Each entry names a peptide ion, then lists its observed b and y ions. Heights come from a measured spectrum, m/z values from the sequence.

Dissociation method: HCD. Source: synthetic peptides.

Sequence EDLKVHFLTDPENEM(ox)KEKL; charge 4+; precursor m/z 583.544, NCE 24
132.102;24 = y1+, 245.077;12 = b2+, 260.197;12 = y2+, 332.689;12 = y5++, 435.229;12 = b7++, 454.231;18 = y7++,
491.771;6 = b8++, 567.279;100 = y9++, 599.809;53 = b10++, 624.792;6 = y10++, 658.672;12 = y16+++, 664.370;6 = y5+,
675.316;35 = y11++, 696.366;18 = y17+++, 712.856;12 = b12++, 722.383;12 = b6+, 731.858;24 = y12++, 734.025;12 = b18+++,
734.709;12 = y18+++, 805.393;12 = y13++

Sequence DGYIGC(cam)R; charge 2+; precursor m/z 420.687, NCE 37
173.056;8 = b2+, 175.119;26 = y1+, 335.150;5 = y2+, 336.119;4 = b3+, 392.171;100 = y3+, 505.255;85 = y4+,
668.318;9 = y5+, 725.340;2 = y6+

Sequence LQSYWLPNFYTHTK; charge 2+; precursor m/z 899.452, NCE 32
242.150;33 = b2+, 248.160;4 = y2+, 329.182;18 = b3+, 385.219;16 = y3+, 486.267;15 = y4+, 492.245;2 = b4+,
504.251;3 = y8++, 649.330;8 = y5+, 678.325;6 = b5+, 791.409;5 = b6+, 796.399;6 = y6+, 910.442;5 = y7+,
1007.495;100 = y8+, 1120.579;27 = y9+, 1306.658;18 = y10+, 1469.721;5 = y11+, 1556.753;12 = y12+

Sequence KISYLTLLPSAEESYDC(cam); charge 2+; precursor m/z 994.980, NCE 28
179.048;32 = y1+, 242.186;3 = b2+, 294.075;53 = y2+, 329.218;3 = b3+, 457.139;15 = y3+, 492.282;4 = b4+,
544.171;9 = y4+, 605.366;13 = b5+, 658.877;2 = b12++, 673.213;6 = y5+, 706.413;10 = b6+, 766.914;1 = b14++,
802.256;4 = y6+, 819.497;40 = b7+, 873.293;3 = y7+, 932.582;100 = b8+, 960.325;2 = y8+, 1029.634;3 = b9+,
1057.378;96 = y9+, 1116.666;3 = b10+, 1170.462;18 = y10+, 1187.703;5 = b11+, 1316.746;6 = b12+, 1445.789;6 = b13+,
1532.821;5 = b14+, 1695.884;5 = b15+, 1810.911;3 = b16+

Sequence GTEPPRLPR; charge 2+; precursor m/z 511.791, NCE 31
159.076;3 = b2+, 175.119;7 = y1+, 272.172;4 = y2+, 319.708;1 = y5++, 368.235;100 = y6++, 385.256;3 = y3+,
432.756;3 = y7++, 638.326;1 = b6+, 638.410;2 = y5+, 735.462;5 = y6+, 751.410;2 = b7+, 848.462;4 = b8+

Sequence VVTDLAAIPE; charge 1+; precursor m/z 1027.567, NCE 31
199.144;8 = b2+, 245.113;20 = y2+, 300.192;4 = b3+, 358.197;4 = y3+, 415.219;20 = b4+, 429.234;15 = y4+,
500.271;38 = y5+, 528.303;16 = b5+, 599.340;46 = b6+, 613.356;8 = y6+, 670.377;100 = b7+, 783.461;9 = b8+

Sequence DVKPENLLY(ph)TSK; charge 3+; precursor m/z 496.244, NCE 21
147.113;3 = y1+, 215.103;11 = b2+, 234.145;3 = y2+, 335.193;6 = y3+, 342.172;9 = b6++, 346.157;20 = y5++,
398.714;15 = b7++, 402.699;12 = y6++, 455.256;3 = b8++, 569.293;5 = b5+, 572.768;5 = y9++, 578.222;100 = y4+,
636.815;59 = y10++, 683.336;60 = b6+, 691.306;69 = y5+, 796.420;39 = b7+, 804.390;7 = y6+

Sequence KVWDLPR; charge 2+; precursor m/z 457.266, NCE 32
175.119;6 = y1+, 228.171;5 = b2+, 272.172;8 = y2+, 385.256;41 = y3+, 414.250;1 = b3+, 500.283;16 = y4+,
529.277;2 = b4+, 686.362;100 = y5+, 785.430;46 = y6+

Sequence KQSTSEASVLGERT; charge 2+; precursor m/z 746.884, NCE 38
120.066;3 = y1+, 257.161;25 = b2+, 276.167;24 = y2+, 344.193;6 = b3+, 410.196;3 = b8++, 462.231;27 = y4+,
575.315;27 = y5+, 661.315;3 = b6+, 674.383;15 = y6+, 761.415;39 = y7+, 832.452;57 = y8+, 961.495;24 = y9+,
1031.537;3 = b10+, 1048.527;51 = y10+, 1149.575;36 = y11+, 1236.607;100 = y12+, 1364.665;24 = y13+

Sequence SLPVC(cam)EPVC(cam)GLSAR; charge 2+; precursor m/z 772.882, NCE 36
175.119;7 = y1+, 201.123;5 = b2+, 246.156;2 = y2+, 298.176;5 = b3+, 333.188;4 = y3+, 430.226;8 = y8++,
446.272;1 = y4+, 503.294;8 = y5+, 663.324;14 = y6+, 672.824;4 = y12++, 762.393;5 = y7+, 859.445;100 = y8+,
988.488;24 = y9+, 1148.519;55 = y10+, 1247.587;11 = y11+, 1344.640;10 = y12+

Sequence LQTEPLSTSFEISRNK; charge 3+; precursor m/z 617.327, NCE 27
242.150;21 = b2+, 343.198;3 = b3+, 472.240;1 = b4+, 504.289;3 = y4+, 584.801;5 = y10++, 641.344;2 = y11++,
689.870;73 = y12++, 746.416;3 = y6+, 754.391;14 = y13++, 804.915;100 = y14++, 868.944;5 = y15++, 893.484;2 = y7+,
980.516;3 = y8+, 1081.564;2 = y9+, 1168.596;4 = y10+, 1378.733;2 = y12+

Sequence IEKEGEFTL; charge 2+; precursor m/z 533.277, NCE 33
132.102;81 = y1+, 233.150;100 = y2+, 243.134;45 = b2+, 371.229;6 = b3+, 417.206;4 = b7++, 467.729;9 = b8++,
500.271;17 = b4+, 557.293;4 = b5+, 566.282;3 = y5+, 686.336;28 = b6+, 695.325;5 = y6+, 823.420;99 = y7+,
833.404;40 = b7+, 934.452;47 = b8+, 952.462;80 = y8+

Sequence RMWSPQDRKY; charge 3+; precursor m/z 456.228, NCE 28
182.081;52 = y1+, 233.642;25 = y3++, 237.618;4 = b3++, 281.134;3 = b4++, 288.149;23 = b2+, 291.156;3 = y4++,
310.176;4 = y2+, 403.711;74 = y6++, 447.227;15 = y7++, 474.228;26 = b3+, 529.253;6 = b8++, 540.267;2 = y8++,
561.260;100 = b4+, 581.304;42 = y4+, 593.301;37 = b9++, 605.787;2 = y9++, 709.363;29 = y5+, 806.416;40 = y6+,
893.448;3 = y7+, 901.398;9 = b7+

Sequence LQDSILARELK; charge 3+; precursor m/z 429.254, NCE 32
147.113;66 = y1+, 242.150;16 = b2+, 260.197;30 = y2+, 365.235;12 = y6++, 389.239;4 = y3+, 421.777;9 = y7++,
465.293;20 = y8++, 513.783;10 = b9++, 522.806;29 = y9++, 545.341;12 = y4+, 586.835;10 = y10++, 616.378;64 = y5+,
729.462;100 = y6+, 842.546;20 = y7+, 929.578;15 = y8+, 1044.605;10 = y9+